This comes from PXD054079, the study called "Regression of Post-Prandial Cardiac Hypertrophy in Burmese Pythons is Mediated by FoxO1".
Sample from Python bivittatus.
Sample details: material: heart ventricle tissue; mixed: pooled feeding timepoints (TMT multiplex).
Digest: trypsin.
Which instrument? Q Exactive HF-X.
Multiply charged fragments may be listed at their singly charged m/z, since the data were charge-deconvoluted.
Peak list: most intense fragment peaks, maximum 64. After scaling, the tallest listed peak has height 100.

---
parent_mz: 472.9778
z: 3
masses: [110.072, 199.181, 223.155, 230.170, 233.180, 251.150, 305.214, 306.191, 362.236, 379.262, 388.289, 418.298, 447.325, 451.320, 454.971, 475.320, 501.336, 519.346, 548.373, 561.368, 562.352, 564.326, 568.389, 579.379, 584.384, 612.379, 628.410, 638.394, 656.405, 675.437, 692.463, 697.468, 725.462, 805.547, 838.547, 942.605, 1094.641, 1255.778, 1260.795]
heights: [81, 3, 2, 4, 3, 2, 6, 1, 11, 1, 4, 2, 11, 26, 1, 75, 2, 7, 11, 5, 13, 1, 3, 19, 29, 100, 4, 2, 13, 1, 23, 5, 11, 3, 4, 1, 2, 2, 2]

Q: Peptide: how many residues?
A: Residues: 7.

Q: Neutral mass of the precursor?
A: 1415.912 Da. Working: subtract the proton mass 1.00728 from the m/z, then multiply by 3.

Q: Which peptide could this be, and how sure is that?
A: [TMTpro]-GLHILQK[TMTpro]
Chance of being right: 0.99

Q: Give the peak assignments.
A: 451.320 y1; 579.379 y2; 692.463 y3; 805.547 y4; 942.605 y5; 362.236 b1; 475.320 b2; 612.379 b3; 725.462 b4; 838.547 b5; 561.368 y2-H2O; 562.352 y2-NH3; 675.437 y3-NH3; 447.325 a2; 584.384 a3; 697.468 a4; 223.155 internal-LH-CO; 251.150 internal-LH; 110.072 immonium H; 305.214 whole tag

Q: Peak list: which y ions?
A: y1, y2, y3, y4 and y5.

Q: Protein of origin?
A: von Willebrand factor A domain-containing protein 7-like (LOC112541839, A0A9F5J7N9), residues 75 to 81.

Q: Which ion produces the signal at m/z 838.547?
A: For m/z 838.547, the assignment is b5: the first 5 residues (GLHIL), charge 1+.